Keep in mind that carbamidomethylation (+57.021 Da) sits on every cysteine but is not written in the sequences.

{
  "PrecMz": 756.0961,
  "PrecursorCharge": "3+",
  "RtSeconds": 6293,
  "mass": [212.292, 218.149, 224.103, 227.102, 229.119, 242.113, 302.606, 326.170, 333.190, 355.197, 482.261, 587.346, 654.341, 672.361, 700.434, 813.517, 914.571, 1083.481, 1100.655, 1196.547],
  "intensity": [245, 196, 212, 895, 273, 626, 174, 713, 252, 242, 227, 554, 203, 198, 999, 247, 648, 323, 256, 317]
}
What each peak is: 218.149 y2 +AK | 587.346 y6 | 700.434 y7 +L | 813.517 y8 +I | 914.571 y9 +T | 672.361 b7 | 242.113 b3-H2O | 355.197 b4-H2O | 654.341 b7-H2O | 227.102 internal PE | 229.119 internal VE | 326.170 internal VPE
Potential peptides:
1) ATSIVEAVPEVAGQTILVNGVAK (good)
PTMs: none | Error: +3.7 ppm | Matched intensity: 74% | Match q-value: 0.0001 | Residues the ladder does not order: A1-A7, V8-Q14, V18-V21, A22-K23

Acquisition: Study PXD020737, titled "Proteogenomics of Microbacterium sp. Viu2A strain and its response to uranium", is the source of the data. Sampled organism(s): Microbacterium sp. Proteins separated briefly by SDS-PAGE, excised as polyacrylamide bands, trypsin-digested; peptides analysed by nanoLC-MS/MS on a Q Exactive HF with a 180-min gradient. Conditions of this sample: strain: Viu2A. The protease here was trypsin. Note that the instrument was Q Exactive HF.